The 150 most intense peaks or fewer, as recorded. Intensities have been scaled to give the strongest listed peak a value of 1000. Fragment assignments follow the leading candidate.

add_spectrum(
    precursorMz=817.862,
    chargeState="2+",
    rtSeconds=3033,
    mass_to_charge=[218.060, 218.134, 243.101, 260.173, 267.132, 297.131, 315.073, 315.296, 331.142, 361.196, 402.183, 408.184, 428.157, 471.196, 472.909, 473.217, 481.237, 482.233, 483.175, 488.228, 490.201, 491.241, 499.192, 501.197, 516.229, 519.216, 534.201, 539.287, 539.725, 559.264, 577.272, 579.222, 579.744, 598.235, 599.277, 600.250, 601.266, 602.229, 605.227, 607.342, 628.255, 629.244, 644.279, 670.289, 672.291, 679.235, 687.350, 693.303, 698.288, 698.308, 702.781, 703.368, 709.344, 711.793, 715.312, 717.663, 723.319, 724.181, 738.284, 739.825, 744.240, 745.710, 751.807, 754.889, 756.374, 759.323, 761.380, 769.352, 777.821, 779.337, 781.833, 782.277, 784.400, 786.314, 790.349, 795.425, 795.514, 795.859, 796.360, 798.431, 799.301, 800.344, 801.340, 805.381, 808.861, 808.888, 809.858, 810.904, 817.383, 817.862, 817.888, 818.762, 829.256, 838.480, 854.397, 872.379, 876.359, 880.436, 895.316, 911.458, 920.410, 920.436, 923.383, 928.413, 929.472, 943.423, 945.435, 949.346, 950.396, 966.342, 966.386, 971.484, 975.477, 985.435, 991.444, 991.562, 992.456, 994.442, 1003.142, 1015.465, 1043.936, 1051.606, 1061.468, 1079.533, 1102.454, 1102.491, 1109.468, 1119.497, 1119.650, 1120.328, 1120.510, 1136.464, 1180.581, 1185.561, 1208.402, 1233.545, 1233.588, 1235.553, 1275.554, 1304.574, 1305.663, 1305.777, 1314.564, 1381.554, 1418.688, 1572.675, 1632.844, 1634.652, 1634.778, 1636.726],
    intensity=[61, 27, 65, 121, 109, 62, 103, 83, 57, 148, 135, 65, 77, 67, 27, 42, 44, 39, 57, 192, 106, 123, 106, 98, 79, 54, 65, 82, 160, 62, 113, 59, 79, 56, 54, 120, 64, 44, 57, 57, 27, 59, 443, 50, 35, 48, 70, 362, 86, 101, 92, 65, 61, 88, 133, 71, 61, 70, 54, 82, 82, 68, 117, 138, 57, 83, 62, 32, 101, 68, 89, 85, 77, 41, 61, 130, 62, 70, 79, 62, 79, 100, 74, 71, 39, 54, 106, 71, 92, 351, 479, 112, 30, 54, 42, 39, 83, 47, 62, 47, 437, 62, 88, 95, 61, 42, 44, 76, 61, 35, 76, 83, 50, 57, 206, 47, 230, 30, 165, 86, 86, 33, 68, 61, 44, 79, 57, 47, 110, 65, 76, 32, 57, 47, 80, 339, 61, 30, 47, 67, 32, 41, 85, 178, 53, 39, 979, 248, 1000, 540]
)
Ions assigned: 218.060 (b2) | 331.142 (b3) | 361.196 (y2) | 402.183 (b4) | 473.217 (y3-NH3) | 488.228 (a5) | 499.192 (b5-NH3) | 516.229 (b5) | 559.264 (y4-H2O) | 577.272 (y4) | 644.279 (b6) | 698.288 (b7-NH3) | 709.344 (y12++) | 715.312 (b7) | 805.381 (y6) | 808.861 (parent-H2O++) | 817.862 (parent++) | 920.410 (y7) | 943.423 (b9) | 991.444 (y8) | 992.456 (y8 iso1) | 1102.491 (y9-NH3) | 1119.497 (y9) | 1233.545 (y10) | 1304.574 (y11)
Best candidate: GC[+57.0215]LANQADLDSEWR
Probability: 0.99
Calculated monoisotopic mass: 1633.7155 Da
Bond coverage: 10 of 13
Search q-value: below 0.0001
Observed mass: 1633.709 Da

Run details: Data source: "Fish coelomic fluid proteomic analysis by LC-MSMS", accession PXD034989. Protein digestion was performed with trypsin. The instrument used was timsTOF Pro.